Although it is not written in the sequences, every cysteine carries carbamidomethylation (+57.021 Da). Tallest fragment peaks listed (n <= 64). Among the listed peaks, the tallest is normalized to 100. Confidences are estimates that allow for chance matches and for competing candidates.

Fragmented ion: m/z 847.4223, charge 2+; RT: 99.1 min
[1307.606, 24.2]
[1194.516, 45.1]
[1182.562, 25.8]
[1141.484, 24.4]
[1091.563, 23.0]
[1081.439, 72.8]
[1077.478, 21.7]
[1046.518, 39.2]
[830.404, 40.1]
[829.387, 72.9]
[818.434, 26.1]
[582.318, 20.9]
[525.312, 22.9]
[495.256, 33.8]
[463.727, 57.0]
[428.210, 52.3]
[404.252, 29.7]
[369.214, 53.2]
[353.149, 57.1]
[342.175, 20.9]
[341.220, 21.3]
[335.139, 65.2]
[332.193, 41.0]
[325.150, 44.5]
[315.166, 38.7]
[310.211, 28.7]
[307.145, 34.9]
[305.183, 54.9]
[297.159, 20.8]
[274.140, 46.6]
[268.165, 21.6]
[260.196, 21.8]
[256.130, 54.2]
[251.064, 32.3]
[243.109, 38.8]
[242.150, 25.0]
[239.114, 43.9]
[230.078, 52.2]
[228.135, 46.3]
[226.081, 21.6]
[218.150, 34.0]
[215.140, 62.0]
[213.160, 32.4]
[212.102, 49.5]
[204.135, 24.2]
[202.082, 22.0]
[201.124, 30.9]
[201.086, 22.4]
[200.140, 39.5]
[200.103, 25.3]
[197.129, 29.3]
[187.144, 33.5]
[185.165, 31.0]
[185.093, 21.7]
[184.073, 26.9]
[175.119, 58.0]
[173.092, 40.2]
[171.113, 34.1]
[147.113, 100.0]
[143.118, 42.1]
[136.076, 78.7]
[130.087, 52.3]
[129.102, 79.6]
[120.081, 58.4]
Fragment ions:
y1+	147.113
y2+	218.150
y3+	305.183
y4+	404.252
y10+	1081.439
y12+	1307.606
b2+	173.092
b3+	274.140
y1-H2O+	129.102
y1-NH3+	130.087
y2-H2O+	200.140
y2-NH3+	201.124
b3-H2O+	256.130
b4-H2O+	369.214
Putative peptide: TATLLITDCN(+0.98)GEVSAK
Estimated probability: 85%
Mods: deamidation on N10 | Theoretical neutral mass: 1692.8240 Da | Error: +3.6 ppm | Intensity explained: 28% | Protein match: EGF-like domain-containing protein (kola-5, Q9XUF9) | Location: 966-981

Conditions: The study covers Caenorhabditis elegans and Homo sapiens. Protease for the digest: trypsin. Measured on Q Exactive HF (HCD).